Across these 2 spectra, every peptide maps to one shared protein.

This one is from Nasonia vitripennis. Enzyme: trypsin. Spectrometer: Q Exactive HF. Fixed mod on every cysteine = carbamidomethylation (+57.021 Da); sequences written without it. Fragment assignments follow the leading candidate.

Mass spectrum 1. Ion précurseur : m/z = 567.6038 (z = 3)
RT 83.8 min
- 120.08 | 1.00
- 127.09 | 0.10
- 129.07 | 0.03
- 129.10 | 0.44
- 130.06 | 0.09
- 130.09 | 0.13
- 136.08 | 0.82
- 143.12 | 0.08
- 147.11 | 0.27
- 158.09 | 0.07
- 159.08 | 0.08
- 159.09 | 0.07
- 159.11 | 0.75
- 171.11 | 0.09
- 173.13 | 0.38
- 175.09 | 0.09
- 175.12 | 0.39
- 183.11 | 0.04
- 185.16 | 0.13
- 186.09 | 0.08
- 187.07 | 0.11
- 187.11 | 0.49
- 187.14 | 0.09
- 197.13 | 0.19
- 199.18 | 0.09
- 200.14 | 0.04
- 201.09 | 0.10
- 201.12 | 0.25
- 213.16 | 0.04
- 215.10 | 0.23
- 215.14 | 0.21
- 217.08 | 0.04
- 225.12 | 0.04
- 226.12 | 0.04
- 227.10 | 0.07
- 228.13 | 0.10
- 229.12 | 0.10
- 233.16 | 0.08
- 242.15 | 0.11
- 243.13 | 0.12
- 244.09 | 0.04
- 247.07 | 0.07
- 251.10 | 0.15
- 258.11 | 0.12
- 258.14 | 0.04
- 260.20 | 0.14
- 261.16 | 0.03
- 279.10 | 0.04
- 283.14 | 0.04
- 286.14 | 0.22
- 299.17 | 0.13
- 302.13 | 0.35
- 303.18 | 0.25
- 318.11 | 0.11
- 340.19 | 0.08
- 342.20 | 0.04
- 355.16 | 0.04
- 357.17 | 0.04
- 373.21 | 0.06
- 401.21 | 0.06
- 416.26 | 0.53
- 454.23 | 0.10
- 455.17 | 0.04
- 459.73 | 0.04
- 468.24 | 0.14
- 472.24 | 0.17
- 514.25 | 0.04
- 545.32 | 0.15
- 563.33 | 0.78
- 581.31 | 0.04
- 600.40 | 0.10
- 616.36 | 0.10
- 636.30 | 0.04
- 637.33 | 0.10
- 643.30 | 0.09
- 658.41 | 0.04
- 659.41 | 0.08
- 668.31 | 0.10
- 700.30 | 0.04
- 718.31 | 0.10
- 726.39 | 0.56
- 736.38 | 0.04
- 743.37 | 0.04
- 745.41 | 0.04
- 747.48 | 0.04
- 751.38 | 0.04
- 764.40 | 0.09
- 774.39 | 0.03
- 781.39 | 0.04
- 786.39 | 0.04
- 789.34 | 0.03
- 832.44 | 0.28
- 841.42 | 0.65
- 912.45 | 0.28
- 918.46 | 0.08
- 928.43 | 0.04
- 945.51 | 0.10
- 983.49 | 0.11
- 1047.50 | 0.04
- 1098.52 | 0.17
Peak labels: 175.12 y1 +R; 303.18 y2 +Q; 416.26 y3 +L; 563.33 y4 +F; 726.39 y5 +Y; 841.42 y6 +D; 912.45 y7 +A; 983.49 y8 +A; 1098.52 y9 +D; 187.11 b2 +SV; 302.13 b3 +D; 401.21 b4 +V; 472.24 b5 +A; 718.31 b7 +MD; 789.34 b8 +A; 158.09 y1-NH3; 454.23 b5-H2O; 700.30 b7-H2O; 159.11 a2; 143.12 VA-CO internal; 159.08 DA-CO internal; 171.11 VA internal; 187.07 DA internal; 215.10 VD internal; 233.16 FL-CO internal; 242.15 LQ internal; 247.07 MD internal; 251.10 DY-CO internal; 258.11 DAA internal; 261.16 FL internal; 279.10 DY internal; 286.14 DVA internal; 318.11 AMD internal; 120.08 imm F; 136.08 imm Y
Top hit: SVDVAMDAADYFLQR, secure, 99%

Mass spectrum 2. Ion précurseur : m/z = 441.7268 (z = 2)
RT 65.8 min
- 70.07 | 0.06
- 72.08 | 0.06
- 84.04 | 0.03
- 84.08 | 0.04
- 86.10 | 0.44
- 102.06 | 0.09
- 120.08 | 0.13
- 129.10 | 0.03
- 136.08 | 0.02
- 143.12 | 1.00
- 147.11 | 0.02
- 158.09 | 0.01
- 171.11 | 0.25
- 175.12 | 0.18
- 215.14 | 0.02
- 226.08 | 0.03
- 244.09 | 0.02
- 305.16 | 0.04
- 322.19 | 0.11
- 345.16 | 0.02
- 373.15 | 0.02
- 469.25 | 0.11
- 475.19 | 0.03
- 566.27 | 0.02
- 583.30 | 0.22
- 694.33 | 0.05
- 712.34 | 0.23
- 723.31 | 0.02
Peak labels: 175.12 y1 +R; 322.19 y2 +F; 469.25 y3 +F; 583.30 y4 +N; 712.34 y5 +E; 171.11 b2 +GL; 158.09 y1-NH3; 305.16 y2-NH3; 566.27 y4-NH3; 694.33 y5-H2O; 143.12 a2; 226.08 EN-H2O internal; 244.09 EN internal; 84.04 imm E-H2O; 86.10 imm L/I; 102.06 imm E; 120.08 imm F
Top hit: GLENFFR, secure, 99%

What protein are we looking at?
Glutamate decarboxylase (A0A7M7G2G6).

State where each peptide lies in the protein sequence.
SVDVAMDAADYFLQR (415-429), GLENFFR (498-504).

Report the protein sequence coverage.
Covered residues: 22/534 (4%).